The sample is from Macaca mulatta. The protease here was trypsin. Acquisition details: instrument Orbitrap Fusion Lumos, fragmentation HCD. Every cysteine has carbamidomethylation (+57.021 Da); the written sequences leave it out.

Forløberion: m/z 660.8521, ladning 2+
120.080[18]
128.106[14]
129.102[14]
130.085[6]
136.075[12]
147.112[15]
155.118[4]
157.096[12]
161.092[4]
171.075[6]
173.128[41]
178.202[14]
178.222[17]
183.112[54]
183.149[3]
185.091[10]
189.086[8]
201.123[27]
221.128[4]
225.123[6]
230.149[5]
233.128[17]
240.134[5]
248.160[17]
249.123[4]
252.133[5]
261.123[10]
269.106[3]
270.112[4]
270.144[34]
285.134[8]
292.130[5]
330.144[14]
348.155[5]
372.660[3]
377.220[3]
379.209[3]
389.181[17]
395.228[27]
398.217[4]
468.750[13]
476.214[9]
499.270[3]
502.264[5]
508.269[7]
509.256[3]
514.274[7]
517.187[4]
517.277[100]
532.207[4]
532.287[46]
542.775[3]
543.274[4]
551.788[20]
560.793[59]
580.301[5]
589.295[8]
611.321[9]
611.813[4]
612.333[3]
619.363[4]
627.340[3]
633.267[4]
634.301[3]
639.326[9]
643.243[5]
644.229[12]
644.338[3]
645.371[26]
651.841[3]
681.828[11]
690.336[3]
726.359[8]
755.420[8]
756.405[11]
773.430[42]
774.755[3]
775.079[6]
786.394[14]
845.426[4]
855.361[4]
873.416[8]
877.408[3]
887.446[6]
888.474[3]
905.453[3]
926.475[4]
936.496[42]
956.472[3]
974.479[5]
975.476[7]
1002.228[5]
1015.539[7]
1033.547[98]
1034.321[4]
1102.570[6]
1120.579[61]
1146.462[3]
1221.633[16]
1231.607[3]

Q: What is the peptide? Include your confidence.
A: {"VTSPYQIHFTK": "99%"}

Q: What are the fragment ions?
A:
immonium F	120.080
y1-H2O	129.102
y1-NH3	130.085
immonium Y	136.075
y1	147.112
int SP-CO	157.096
int TS-CO	161.092
int TS-H2O	171.075
a2	173.128
b2-H2O	183.112
int SP	185.091
int TS	189.086
b2	201.123
int FT-CO	221.128
y2-H2O	230.149
int PY-CO	233.128
y2	248.160
int FT	249.123
int PY	261.123
b3-H2O	270.144
int HF	285.134
int YQ	292.130
int SPY-H2O	330.144
int SPY	348.155
y3-H2O	377.220
int QIH	379.209
int PYQ	389.181
y3	395.228
int IHF	398.217
y7++	468.750
int SPYQ	476.214
int IHFT	499.270
int PYQI	502.264
y8-H2O++	508.269
y4-H2O	514.274
y8++	517.277
y4	532.287
y9-H2O++	551.788
y9++	560.793
y10++	611.321
int PYQIH	639.326
y5	645.371
p-H2O++	651.841
y6-H2O	755.420
y6-NH3	756.405
y6	773.430
int PYQIHF	786.394
b8	926.475
y7	936.496
y8-H2O	1015.539
y8	1033.547
y9-H2O	1102.570
y9	1120.579
y10	1221.633

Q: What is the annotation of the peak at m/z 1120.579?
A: m/z 1120.579 is due to y9, that is, the last 9 residues (SPYQIHFTK), charge 1+.

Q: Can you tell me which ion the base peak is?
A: You are looking at y8++ at m/z 517.277, which corresponds to the last 8 residues (PYQIHFTK), charge 2+.